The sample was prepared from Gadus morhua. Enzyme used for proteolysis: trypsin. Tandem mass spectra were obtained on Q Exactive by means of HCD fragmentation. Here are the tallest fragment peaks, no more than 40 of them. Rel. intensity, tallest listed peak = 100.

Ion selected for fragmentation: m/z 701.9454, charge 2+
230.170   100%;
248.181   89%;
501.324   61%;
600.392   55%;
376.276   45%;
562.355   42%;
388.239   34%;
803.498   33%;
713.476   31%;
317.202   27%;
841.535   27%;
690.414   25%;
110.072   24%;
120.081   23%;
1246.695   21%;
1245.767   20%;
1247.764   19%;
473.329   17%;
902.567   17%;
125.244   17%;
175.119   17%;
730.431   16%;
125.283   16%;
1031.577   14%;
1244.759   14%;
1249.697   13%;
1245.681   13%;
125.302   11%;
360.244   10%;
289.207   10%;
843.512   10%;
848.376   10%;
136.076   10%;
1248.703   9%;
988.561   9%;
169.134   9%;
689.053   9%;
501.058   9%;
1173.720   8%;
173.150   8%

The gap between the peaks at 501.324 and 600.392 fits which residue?
Delta = 99.068; match: valine (V) (residue mass 99.068).

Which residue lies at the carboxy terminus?
Lysine, written K.

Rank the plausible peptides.
[TMT6plex]-SALVLQWK[TMT6plex]
Confidence: 99%

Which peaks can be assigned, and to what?
y1 at 376.276, y2 at 562.355, y3 at 690.414, y4 at 803.498, y5 at 902.567, b1 at 317.202, b2 at 388.239, b3 at 501.324, b4 at 600.392, b5 at 713.476, b6 at 841.535, a1 at 289.207, a2 at 360.244, a3 at 473.329, tag ion at 230.170
Looks chimeric with: [TMT6plex]-SVSINLMGVVR (2+, m/z 702.42): y1 at 175.119, b5 at 730.431, b6 at 843.512, y9 at 988.561, b8 at 1031.577